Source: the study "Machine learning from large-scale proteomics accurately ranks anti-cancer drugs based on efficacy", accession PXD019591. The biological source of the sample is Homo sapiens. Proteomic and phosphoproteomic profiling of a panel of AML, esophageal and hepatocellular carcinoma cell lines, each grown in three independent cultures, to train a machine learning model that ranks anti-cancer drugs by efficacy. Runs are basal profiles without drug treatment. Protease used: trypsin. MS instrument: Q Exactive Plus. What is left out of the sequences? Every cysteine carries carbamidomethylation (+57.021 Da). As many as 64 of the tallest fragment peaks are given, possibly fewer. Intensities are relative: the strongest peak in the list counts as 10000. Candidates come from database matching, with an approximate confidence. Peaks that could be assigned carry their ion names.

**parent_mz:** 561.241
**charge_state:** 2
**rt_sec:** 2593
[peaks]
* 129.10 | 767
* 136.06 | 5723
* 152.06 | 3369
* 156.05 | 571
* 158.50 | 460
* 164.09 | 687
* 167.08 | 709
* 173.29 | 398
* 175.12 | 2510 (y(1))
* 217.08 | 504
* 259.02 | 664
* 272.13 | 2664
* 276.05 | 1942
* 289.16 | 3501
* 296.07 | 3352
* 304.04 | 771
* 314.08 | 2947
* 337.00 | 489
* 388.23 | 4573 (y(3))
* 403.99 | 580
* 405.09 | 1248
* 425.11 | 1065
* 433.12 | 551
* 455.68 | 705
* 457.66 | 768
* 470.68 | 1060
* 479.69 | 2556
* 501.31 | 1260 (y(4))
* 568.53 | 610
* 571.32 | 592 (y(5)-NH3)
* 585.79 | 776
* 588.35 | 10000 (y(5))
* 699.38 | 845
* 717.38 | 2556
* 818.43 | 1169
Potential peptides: {"AKS(ph)S(ph)SLNVR": "uncertain"}